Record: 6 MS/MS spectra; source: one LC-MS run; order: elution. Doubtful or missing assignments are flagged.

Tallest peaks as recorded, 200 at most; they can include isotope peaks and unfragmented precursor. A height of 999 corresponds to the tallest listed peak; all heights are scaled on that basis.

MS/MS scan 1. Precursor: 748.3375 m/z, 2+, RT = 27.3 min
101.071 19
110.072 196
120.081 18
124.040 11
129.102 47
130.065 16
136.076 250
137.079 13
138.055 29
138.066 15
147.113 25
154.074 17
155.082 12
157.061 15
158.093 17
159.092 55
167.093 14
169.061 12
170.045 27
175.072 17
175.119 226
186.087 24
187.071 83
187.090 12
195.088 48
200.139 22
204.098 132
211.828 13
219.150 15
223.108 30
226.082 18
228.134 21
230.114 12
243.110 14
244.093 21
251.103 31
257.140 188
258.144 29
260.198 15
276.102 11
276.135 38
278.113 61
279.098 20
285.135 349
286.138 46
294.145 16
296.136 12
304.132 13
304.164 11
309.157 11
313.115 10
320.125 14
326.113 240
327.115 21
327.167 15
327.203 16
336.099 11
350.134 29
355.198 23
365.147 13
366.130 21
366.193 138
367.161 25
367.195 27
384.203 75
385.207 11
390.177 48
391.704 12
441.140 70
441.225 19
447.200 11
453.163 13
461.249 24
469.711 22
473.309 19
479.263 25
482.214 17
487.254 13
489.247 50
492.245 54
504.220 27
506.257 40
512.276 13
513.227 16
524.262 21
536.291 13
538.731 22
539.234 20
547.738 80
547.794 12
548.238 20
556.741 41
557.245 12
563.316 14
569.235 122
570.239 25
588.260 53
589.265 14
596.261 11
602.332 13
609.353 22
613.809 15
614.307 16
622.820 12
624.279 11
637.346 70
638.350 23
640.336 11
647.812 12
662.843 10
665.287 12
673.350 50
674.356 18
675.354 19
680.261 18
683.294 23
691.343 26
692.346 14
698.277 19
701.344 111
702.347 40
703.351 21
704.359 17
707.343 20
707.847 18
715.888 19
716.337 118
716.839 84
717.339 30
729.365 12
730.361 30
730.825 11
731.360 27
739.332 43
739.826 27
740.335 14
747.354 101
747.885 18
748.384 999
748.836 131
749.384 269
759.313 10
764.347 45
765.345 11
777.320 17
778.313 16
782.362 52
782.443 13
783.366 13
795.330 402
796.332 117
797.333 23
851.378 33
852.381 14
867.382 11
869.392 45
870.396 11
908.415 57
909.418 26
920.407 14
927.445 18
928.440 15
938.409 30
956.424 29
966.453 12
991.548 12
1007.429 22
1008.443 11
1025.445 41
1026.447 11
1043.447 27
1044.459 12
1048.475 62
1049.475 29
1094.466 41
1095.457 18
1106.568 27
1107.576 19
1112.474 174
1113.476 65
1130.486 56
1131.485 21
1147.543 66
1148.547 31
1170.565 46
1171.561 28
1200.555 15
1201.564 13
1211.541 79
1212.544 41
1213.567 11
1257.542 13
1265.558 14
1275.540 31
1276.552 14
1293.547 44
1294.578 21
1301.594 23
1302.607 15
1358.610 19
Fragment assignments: y1 +R 175.119, y2 +C(+47.98) 326.113, y3 +D 441.140, y4 +K 569.235, y5 +E 698.277, y6 +P 795.330, y7 +L 908.415, y9 +GM(+15.99) 1112.474, y9²⁺ 556.741, y10 +V 1211.541, y11 +F 1358.610, b2 +HF 285.135, b3 +V 384.203, b4 +G 441.225, b5 +M(+15.99) 588.260, b6 +L 701.344, b8 +PE 927.445, b10 +KD 1170.565, y1-NH3 158.093, y5-H2O 680.261, y6-H2O 777.320, y9-CH4SO 1048.475, y9-H2O 1094.466, y9-H2O²⁺ 547.738, y10-CH4SO 1147.543, b3-H2O 366.193, b5-CH4SO 524.262, b6-CH4SO 637.346, b10-CH4SO 1106.568, a2 257.140, a6 673.350, parent-CH4SO²⁺ 716.337, parent-H2O²⁺ 739.332, int(EK) 258.144, int(VGM(+15.99)) 304.132, int(FVG) 304.164, int(PEK) 355.198, H immonium 110.072, F immonium 120.081, b2+i 286.138, y2+i 327.115, b3-H2O+i 367.195, b3+i 385.207, y9-H2O²⁺+i 548.238, y9²⁺+i 557.245, y4+i 570.239, b5+i 589.265, b6-CH4SO+i 638.350, a6+i 674.356, b6+i 702.347, b6+2i 703.351, b6+3i 704.359, parent-CH4SO²⁺+i 716.839, parent-CH4SO²⁺+2i 717.339, y6+i 796.332, y6+2i 797.333, y7+i 909.418, y9-CH4SO+i 1049.475, b10-CH4SO+i 1107.576, y9+i 1113.476, y10-CH4SO+i 1148.547, b10+i 1171.561, y10+i 1212.544
Proposed peptide: HFVGM(+15.99)LPEKDC(+47.98)R (confidence 90%)
Theoretical neutral mass: 1494.6595 Da

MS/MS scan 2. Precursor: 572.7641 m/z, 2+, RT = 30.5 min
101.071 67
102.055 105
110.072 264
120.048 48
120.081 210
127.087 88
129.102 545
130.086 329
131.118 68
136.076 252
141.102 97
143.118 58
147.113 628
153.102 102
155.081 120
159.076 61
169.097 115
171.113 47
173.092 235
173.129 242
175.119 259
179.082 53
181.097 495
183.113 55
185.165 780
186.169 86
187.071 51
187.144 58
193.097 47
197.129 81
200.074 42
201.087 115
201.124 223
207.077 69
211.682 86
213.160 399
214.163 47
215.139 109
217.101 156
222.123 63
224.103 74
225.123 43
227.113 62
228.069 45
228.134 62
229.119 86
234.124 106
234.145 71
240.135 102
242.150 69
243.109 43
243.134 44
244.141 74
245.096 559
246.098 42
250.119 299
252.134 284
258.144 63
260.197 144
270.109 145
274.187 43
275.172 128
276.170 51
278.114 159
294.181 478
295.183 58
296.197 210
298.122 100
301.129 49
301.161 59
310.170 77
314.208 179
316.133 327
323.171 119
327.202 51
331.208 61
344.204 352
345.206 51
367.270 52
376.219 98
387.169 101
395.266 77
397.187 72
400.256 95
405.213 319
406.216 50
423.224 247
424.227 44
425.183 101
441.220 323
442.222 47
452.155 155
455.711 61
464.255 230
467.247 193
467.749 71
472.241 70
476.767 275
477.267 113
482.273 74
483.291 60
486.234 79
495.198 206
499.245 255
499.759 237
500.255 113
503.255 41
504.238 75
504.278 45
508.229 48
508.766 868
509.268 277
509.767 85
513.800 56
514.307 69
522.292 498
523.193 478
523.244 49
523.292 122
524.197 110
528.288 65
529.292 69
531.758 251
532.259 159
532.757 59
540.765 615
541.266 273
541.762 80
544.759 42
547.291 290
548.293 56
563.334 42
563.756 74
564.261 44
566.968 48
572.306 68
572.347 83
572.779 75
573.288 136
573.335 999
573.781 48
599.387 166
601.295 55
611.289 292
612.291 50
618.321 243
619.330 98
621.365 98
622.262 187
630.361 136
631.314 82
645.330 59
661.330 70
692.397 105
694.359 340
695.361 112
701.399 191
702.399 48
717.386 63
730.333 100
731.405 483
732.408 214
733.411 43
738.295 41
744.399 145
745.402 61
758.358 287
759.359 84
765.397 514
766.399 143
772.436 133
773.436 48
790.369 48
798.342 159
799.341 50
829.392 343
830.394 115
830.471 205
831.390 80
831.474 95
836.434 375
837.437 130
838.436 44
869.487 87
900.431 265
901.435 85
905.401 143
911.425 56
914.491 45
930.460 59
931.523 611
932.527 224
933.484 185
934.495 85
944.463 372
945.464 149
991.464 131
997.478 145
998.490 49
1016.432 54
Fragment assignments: y1 +K 147.113, y2 +L 260.197, y3 +M(+31.99) 423.224, y5 +MG 611.289, y6 +F 758.358, y7 +A 829.392, y8 +A 900.431, y9 +P 997.478, y9²⁺ 499.245, b2 +M(+15.99)P 245.096, b3 +A 316.133, b4 +A 387.169, y1-H2O 129.102, y1-NH3 130.086, y3-H2O 405.213, b2-CH4SO 181.097, b3-CH4SO 252.134, b3-H2O 298.122, b4-CH4SO 323.171, a1 120.048, a2 217.101, parent-CH4SO²⁺ 540.765, parent-H2O²⁺ 563.756, F immonium 120.081, b2+i 246.098, y3-H2O+i 406.216, y3+i 424.227, parent-CH4SO²⁺+i 541.266, parent-CH4SO²⁺+2i 541.762, parent-H2O²⁺+i 564.261, y5+i 612.291, y6+i 759.359, y7+i 830.394, y7+2i 831.390, y8+i 901.435, y9+i 998.490
Proposed peptide: M(+15.99)PAAFMGM(+31.99)LK (confidence 55%); M(+15.99)PAAFM(+31.99)GMLK (confidence 30%)
Same sequence; the site is what is uncertain.

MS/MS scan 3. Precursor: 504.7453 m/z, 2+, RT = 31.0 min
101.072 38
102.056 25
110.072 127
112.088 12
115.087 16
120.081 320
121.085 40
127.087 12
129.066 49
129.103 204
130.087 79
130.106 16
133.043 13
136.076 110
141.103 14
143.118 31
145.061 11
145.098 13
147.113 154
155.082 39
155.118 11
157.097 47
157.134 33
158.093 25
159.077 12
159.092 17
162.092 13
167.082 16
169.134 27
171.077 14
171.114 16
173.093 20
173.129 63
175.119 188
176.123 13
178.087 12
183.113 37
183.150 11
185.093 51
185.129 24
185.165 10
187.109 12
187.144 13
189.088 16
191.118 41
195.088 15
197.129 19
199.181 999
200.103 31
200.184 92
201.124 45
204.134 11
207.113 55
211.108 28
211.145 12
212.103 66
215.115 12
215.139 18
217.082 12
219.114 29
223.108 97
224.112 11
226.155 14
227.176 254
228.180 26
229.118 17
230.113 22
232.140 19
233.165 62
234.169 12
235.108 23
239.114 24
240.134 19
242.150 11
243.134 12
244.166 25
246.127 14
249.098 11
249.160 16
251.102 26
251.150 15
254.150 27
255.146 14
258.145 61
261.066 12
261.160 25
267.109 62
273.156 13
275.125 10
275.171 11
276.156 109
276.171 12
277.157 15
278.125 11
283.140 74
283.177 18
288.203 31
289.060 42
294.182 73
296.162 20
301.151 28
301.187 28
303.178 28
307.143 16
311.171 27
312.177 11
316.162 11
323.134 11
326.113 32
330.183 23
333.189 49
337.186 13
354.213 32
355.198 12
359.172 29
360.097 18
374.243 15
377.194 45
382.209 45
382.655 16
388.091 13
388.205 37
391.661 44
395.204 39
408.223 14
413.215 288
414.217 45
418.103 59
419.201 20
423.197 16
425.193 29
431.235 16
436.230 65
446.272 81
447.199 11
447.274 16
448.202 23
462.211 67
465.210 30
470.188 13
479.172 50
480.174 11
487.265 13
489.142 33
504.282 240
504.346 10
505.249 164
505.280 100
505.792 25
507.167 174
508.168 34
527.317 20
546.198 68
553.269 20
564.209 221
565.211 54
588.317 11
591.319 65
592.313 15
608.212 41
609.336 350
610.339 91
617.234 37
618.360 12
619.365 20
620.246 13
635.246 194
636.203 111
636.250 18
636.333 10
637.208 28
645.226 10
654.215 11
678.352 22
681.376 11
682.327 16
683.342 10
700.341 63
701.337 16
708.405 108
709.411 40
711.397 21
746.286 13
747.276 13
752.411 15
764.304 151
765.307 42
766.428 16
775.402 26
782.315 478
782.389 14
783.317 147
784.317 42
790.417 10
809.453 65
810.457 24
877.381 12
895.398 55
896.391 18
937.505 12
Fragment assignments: y1 +K 147.113, y2 +E 276.156, y3 +H 413.215, y4 +C(+47.98) 564.209, y5 +A 635.246, y6 +F 782.315, y6²⁺ 391.661, y7 +I 895.398, y7²⁺ 448.202, b2 +LI 227.176, b3 +F 374.243, y1-H2O 129.103, y1-NH3 130.087, y2-H2O 258.145, y3-H2O 395.204, y4-H2O 546.198, y5-H2O 617.234, y6-H2O 764.304, y6-H2O²⁺ 382.655, y7-H2O 877.381, a2 199.181, int(FA-CO) 191.118, int(FA) 219.114, int(IF-CO) 233.165, int(HE-CO) 239.114, int(HE-H2O) 249.098, int(C(+47.98)H-CO) 261.066, int(IF) 261.160, int(HE) 267.109, int(C(+47.98)H) 289.060, int(AC(+47.98)H) 360.097, int(C(+47.98)HE) 418.103, int(AC(+47.98)HE) 489.142, int(FAC(+47.98)H) 507.167, E immonium 102.056, H immonium 110.072, F immonium 120.081, F immonium+i 121.085, y1-H2O+i 130.106, a2+i 200.184, b2+i 228.180, int(IF-CO)+i 234.169, y2+i 277.157, y3+i 414.217, int(FAC(+47.98)H)+i 508.168, y4+i 565.211, y5+i 636.250, y6-H2O+i 765.307, y6+i 783.317, y6+2i 784.317
Proposed peptide: LIFAC(+47.98)HEK (confidence 90%)
Theoretical neutral mass: 1007.4746 Da

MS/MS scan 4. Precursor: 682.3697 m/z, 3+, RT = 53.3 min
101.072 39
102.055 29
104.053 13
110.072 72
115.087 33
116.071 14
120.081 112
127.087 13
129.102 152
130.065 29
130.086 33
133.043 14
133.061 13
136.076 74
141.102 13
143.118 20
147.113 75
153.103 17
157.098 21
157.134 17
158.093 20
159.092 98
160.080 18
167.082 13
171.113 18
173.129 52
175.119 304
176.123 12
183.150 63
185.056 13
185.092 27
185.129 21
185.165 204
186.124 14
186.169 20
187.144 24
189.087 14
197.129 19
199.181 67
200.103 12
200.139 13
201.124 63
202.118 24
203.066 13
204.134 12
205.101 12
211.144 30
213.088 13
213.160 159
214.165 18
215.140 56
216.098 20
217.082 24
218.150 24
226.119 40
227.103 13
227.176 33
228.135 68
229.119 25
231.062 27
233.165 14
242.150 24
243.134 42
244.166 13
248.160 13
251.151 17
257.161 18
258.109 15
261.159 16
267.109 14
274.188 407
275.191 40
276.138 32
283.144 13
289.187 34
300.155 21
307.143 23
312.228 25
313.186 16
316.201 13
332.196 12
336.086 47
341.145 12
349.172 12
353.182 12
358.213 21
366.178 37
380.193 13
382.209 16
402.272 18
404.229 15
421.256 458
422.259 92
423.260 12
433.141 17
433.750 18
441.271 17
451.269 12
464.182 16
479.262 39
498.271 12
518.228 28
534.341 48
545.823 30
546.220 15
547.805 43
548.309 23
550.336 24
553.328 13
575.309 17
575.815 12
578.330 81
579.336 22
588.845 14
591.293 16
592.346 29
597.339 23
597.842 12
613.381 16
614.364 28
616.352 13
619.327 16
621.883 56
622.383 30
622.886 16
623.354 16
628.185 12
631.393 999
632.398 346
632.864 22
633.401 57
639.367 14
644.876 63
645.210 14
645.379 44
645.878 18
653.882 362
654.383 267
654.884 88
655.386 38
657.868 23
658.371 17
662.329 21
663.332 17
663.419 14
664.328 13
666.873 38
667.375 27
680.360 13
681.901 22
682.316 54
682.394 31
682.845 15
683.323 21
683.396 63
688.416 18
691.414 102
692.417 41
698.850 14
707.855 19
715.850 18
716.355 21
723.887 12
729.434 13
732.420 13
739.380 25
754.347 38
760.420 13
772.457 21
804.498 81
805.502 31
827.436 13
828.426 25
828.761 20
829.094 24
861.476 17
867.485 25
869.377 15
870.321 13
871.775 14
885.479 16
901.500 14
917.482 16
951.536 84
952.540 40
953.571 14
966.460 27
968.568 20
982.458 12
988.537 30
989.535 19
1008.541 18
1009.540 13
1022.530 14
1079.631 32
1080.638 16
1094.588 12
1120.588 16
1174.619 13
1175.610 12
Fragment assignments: y1 +R 175.119, y2 +V 274.188, y3 +F 421.256, y4 +L 534.341, y5 +P 631.393, y5²⁺ 316.201, b2 +IV 213.160, b3 +V 312.228, b4 +E 441.271, b5 +H 578.330, b6 +I 691.414, b7 +I 804.498, b8 +M(+15.99) 951.536, b9 +K 1079.631, b10²⁺ +P 588.845, b12²⁺ +SC(+47.98) 707.855, y1-NH3 158.093, y2-NH3 257.161, y3-NH3 404.229, y5-NH3 614.364, b11-H2O²⁺ 623.354, b12-H2O²⁺ 698.850, a2 185.165, a5 550.336, a6 663.419, int(PS-CO) 157.098, int(PS-H2O) 167.082, int(PL-CO) 183.150, int(PS) 185.092, int(II-CO) 199.181, int(VE-CO) 201.124, int(PL) 211.144, int(II) 227.176, int(VE) 229.119, int(LF-CO) 233.165, int(HI) 251.151, int(LF) 261.159, int(EH) 267.109, int(M(+15.99)K) 276.138, int(KPS) 313.186, int(PSC(+47.98)) 336.086, int(PLF) 358.213, int(VEH) 366.178, int(EHI) 380.193, int(PSC(+47.98)P) 433.141, int(KPSC(+47.98)) 464.182, int(VEHI) 479.262, int(PSC(+47.98)PL) 546.220, E immonium 102.055, M immonium 104.053, H immonium 110.072, F immonium 120.081, y1+i 176.123, a2+i 186.169, b2+i 214.165, y2+i 275.191, y3+i 422.259, y3+2i 423.260, b5+i 579.336, y5+i 632.398, y5+2i 633.401, b6+i 692.417, b7+i 805.502, b8+i 952.540, b9+i 1080.638
Proposed peptide: IVVEHIIM(+15.99)KPSC(+47.98)PLFVR (confidence 85%)
Theoretical neutral mass: 2044.0849 Da

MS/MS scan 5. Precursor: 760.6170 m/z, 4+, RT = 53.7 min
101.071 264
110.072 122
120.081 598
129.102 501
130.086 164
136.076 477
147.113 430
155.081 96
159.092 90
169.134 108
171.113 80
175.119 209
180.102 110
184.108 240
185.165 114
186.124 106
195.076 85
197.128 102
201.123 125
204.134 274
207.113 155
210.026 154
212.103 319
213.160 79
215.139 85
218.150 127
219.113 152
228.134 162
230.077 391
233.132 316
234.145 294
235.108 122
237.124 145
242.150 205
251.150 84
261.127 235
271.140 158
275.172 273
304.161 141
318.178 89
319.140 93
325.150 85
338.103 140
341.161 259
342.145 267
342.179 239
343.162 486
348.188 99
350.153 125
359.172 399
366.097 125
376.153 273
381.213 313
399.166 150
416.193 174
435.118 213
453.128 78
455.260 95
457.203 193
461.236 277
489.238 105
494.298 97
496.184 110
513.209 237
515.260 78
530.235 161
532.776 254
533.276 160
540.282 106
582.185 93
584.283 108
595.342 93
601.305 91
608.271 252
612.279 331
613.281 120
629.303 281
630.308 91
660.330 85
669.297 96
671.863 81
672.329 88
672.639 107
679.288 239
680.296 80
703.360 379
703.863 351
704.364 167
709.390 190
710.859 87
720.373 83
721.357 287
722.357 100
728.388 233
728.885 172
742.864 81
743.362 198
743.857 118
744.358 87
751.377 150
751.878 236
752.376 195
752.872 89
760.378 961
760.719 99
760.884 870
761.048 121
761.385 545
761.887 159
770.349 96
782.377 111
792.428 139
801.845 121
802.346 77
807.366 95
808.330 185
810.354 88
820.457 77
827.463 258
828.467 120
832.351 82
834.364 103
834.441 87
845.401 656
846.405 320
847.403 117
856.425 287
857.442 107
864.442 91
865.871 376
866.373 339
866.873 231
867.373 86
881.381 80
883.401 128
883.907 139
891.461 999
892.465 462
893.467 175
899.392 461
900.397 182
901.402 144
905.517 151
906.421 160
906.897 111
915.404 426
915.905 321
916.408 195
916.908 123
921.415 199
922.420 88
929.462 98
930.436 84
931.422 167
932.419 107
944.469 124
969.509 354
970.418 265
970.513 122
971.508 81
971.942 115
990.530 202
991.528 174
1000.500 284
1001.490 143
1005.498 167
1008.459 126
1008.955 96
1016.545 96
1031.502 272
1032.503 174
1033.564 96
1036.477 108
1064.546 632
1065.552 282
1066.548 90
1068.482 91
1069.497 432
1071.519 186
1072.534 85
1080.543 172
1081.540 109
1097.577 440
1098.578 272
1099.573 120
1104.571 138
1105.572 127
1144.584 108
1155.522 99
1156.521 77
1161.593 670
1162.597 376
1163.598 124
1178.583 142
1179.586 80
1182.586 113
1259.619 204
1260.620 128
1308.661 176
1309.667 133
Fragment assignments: y1 +K 147.113, y2 +S 234.145, y3 +F 381.213, y4 +I 494.298, y5 +T 595.342, y6 +N 709.390, y7 +M(+15.99) 856.425, y8 +L 969.509, y9 +Q 1097.577, b8 883.401, b14²⁺ 801.845, b15²⁺ +Q 865.871, b16²⁺ +V 915.404, b17²⁺ +I 971.942, y1-H2O 129.102, y1-NH3 130.086, y7-CH4SO 792.428, y9-CH4SO 1033.564, y9-NH3 1080.543, y9-H2O²⁺ 540.282, b3-H2O 342.145, b16-NH3²⁺ 906.897, Q immonium 101.071, H immonium 110.072, F immonium 120.081, b14²⁺+i 802.346, b15²⁺+i 866.373, b15²⁺+2i 866.873, b15²⁺+3i 867.373, b16²⁺+i 915.905, b16²⁺+2i 916.408, b16²⁺+3i 916.908, y8+i 970.513, y8+2i 971.508, y9-NH3+i 1081.540, y9+i 1098.578, y9+2i 1099.573
Proposed peptide: LMDHVGTEPSM(+31.99)KEDQVIQLM(+15.99)NTIFSK (confidence 35%)

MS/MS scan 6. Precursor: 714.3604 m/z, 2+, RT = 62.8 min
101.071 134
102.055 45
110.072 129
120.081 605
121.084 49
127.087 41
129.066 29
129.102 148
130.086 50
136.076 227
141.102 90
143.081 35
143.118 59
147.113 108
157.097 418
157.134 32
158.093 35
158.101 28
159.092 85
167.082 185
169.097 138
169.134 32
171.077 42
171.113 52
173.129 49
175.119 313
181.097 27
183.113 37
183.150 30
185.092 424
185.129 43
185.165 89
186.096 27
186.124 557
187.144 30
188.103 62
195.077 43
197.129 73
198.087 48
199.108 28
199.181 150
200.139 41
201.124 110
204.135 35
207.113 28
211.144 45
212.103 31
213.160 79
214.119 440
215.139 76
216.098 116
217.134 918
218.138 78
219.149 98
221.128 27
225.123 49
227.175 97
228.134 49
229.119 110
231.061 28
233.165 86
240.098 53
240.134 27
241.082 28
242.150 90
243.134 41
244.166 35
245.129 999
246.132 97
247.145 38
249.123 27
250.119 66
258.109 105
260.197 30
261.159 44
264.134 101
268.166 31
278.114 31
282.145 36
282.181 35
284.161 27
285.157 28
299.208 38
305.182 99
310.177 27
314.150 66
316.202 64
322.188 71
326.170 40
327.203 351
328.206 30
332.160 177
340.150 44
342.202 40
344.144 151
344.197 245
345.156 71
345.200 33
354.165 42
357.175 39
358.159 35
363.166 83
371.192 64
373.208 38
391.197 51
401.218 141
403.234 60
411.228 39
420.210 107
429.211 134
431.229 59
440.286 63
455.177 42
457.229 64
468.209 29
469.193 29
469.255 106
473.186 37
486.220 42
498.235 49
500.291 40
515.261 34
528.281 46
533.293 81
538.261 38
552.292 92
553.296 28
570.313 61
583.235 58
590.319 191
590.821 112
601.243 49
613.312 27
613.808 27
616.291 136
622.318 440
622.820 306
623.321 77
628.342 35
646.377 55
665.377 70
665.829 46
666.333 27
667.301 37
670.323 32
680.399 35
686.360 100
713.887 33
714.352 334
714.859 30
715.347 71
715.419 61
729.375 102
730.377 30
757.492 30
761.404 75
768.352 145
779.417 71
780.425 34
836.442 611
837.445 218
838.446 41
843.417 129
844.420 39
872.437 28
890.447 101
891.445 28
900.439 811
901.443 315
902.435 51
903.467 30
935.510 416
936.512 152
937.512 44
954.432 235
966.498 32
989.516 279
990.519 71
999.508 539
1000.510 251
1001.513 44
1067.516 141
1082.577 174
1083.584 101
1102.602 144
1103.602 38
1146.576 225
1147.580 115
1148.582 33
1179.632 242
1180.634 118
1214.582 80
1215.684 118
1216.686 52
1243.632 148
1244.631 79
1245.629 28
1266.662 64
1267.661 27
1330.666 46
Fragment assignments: y1 +R 175.119, y2 +F 322.188, y3 +F 469.255, y4 +M(+15.99) 616.291, y5 +L 729.375, y6 +N 843.417, y7 +G 900.439, y8 +V 999.508, y9 +F 1146.576, y10 +P 1243.632, y10²⁺ 622.318, y11 +S 1330.666, y11²⁺ 665.829, b2 +PS 185.092, b3 +P 282.145, b4 +F 429.211, b5 +V 528.281, y1-NH3 158.093, y4-CH4SO 552.292, y5-CH4SO 665.377, y6-CH4SO 779.417, y7-CH4SO 836.442, y8-CH4SO 935.510, y9-CH4SO 1082.577, y10-CH4SO 1179.632, y10-CH4SO²⁺ 590.319, y11-CH4SO 1266.662, b2-H2O 167.082, b3-H2O 264.134, a2 157.097, a4 401.218, int(GNL) 285.157, int(SPF-H2O) 314.150, int(SPF) 332.160, int(PFV) 344.197, int(SPFV) 431.229, int(PFVGN) 515.261, int(PFVGNL) 628.342, F immonium 120.081, F immonium+i 121.084, a2+i 158.101, b2+i 186.096, int(PFV)+i 345.200, y4-CH4SO+i 553.296, y10-CH4SO²⁺+i 590.821, y10²⁺+i 622.820, y10²⁺+2i 623.321, y11²⁺+i 666.333, y5+i 730.377, y6-CH4SO+i 780.425, y7-CH4SO+i 837.445, y7-CH4SO+2i 838.446, y6+i 844.420, y7+i 901.443, y8-CH4SO+i 936.512, y8-CH4SO+2i 937.512, y8+i 1000.510, y8+2i 1001.513, y9-CH4SO+i 1083.584, y9+i 1147.580, y9+2i 1148.582, y10-CH4SO+i 1180.634, y10+i 1244.631, y10+2i 1245.629, y11-CH4SO+i 1267.661
Proposed peptide: PSPFVGNLM(+15.99)FFR (confidence 99%)
Theoretical neutral mass: 1426.7067 Da

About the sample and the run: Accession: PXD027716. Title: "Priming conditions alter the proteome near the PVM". The specimen is from Mus musculus. Experimental condition: strain: T. gondii ME49 expressing GFP and luciferase; material: bone marrow-derived dendritic cells; treatment: Toxoplasma gondii infection; time: 2 h post-infection. Digestion enzyme: trypsin. Data were collected with HCD fragmentation on Q Exactive HF.